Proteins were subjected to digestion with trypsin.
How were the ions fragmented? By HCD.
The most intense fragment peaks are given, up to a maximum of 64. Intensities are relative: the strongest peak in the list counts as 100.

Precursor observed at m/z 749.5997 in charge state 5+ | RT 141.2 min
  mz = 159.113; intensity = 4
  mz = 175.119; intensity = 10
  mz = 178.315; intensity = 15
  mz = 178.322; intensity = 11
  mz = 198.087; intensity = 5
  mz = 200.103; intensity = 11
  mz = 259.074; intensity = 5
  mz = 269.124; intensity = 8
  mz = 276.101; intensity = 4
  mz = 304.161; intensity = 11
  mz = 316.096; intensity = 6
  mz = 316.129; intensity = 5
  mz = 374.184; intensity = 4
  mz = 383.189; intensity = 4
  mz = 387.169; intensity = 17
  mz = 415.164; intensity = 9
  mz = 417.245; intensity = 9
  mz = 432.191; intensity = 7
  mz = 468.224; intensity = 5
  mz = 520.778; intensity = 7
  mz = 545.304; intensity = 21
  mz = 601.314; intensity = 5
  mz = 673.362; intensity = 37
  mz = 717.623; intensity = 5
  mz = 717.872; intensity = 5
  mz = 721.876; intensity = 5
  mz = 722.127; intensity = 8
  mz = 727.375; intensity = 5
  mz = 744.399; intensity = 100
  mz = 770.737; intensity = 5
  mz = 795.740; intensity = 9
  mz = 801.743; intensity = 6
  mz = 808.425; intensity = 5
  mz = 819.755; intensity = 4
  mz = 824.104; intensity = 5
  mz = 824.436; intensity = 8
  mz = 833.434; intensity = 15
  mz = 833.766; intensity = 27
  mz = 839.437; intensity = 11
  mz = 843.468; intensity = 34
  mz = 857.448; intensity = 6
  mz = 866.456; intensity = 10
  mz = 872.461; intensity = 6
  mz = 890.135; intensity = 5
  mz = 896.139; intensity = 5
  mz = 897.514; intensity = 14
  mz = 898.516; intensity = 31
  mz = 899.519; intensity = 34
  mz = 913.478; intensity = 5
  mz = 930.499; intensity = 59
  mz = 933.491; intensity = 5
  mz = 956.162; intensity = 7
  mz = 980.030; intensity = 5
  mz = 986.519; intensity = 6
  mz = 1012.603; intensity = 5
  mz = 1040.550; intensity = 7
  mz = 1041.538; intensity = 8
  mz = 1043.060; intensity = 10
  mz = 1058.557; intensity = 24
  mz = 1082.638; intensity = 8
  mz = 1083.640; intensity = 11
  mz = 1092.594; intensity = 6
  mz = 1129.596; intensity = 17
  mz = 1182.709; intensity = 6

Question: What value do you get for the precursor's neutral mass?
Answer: Neutral mass: 3742.962 Da; formula: (m/z − 1.00728) × 5.

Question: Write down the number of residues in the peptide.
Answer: 33 amino acid residues.

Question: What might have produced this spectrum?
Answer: QM(+15.99)GVPVHINIEEIRKPELDGMLVAQSVAQQLER, secure

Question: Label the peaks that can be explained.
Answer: 175.119 y1+, 200.103 int. AQ, 259.074 b2-NH3+, 269.124 b3-CH4SO+, 276.101 b2+, 304.161 y2+, 316.096 b3-NH3+, 374.184 b7-H2O++, 383.189 b7++, 415.164 b4-NH3+, 417.245 y3+, 432.191 b4+, 520.778 y9-H2O++, 545.304 y4+, 673.362 y5+, 727.375 y6-NH3+, 744.399 y6+, 801.743 b21+++, 839.437 b22+++, 843.468 y7+, 872.461 b23+++, 896.139 b24+++, 913.478 y8-NH3+, 930.499 y8+, 1040.550 y9-H2O+, 1041.538 y9-NH3+, 1058.557 y9+, 1129.596 y10+

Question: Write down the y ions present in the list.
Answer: y1, y2, y3, y4, y5, y6, y7, y8, y9 and y10.

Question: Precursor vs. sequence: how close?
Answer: The mass error is +3.3 ppm, as the calculated m/z is 749.5972.

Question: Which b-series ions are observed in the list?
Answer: b2, b4, b7, b21, b22, b23 and b24.

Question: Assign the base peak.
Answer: m/z 744.399: y6+, the last 6 residues (AQQLER), charge 1+.